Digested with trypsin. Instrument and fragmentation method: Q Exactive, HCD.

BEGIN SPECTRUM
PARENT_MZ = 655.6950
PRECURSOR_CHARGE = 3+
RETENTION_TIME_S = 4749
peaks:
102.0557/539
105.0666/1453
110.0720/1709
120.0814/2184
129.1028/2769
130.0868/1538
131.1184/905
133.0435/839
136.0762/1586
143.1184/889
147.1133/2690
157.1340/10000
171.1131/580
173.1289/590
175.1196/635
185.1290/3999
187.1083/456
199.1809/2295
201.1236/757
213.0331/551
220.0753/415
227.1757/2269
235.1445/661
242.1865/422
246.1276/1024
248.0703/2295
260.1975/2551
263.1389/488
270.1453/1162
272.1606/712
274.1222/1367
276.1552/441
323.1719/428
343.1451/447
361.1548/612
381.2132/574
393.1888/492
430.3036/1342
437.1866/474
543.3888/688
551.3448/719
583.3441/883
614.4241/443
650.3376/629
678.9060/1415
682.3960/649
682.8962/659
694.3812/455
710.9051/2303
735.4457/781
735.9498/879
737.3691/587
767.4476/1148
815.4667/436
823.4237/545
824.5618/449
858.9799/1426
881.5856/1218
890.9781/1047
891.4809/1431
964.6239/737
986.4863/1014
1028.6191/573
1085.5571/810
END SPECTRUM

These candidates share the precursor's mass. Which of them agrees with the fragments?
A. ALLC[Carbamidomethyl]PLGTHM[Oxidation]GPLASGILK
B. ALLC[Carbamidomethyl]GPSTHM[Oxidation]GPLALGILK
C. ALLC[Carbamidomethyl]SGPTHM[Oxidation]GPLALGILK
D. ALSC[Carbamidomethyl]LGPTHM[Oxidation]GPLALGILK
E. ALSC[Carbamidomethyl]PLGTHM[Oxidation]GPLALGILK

The peptide is ALSC[Carbamidomethyl]LGPTHM[Oxidation]GPLALGILK (D).

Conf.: 99%
Assignments: 147.1133 (y1), 260.1975 (y2), 430.3036 (y4), 543.3888 (y5), 614.4241 (y6), 824.5618 (y8), 881.5856 (y9), 1028.6191 (y10), 583.3441 (y11(2+)), 682.3960 (y13(2+)), 710.9051 (y14(2+)), 767.4476 (y15(2+)), 890.9781 (y17(2+)), 185.1290 (b2), 272.1606 (b3), 129.1028 (y1-H2O), 130.0868 (y1-NH3), 242.1865 (y2-H2O), 964.6239 (y10-CH4SO), 551.3448 (y11-CH4SO(2+)), 678.9060 (y14-CH4SO(2+)), 735.4457 (y15-CH4SO(2+)), 858.9799 (y17-CH4SO(2+)), 157.1340 (a2), 143.1184 (int. LG-CO), 171.1131 (int. LG), 173.1289 (int. LS-CO), 199.1809 (int. IL-CO), 201.1236 (int. LS), 220.0753 (int. SC[Carbamidomethyl]-CO), 227.1757 (int. IL), 246.1276 (int. C[Carbamidomethyl]L-CO), 248.0703 (int. SC[Carbamidomethyl]), 274.1222 (int. C[Carbamidomethyl]L), 343.1451 (int. LSC[Carbamidomethyl]-H2O), 361.1548 (int. LSC[Carbamidomethyl]), 393.1888 (int. GPTH), 110.0720 (imm(H)), 133.0435 (imm(C(cam))), 682.8962 (y13(2+) 13C), 735.9498 (y15-CH4SO(2+) 13C), 891.4809 (y17(2+) 13C)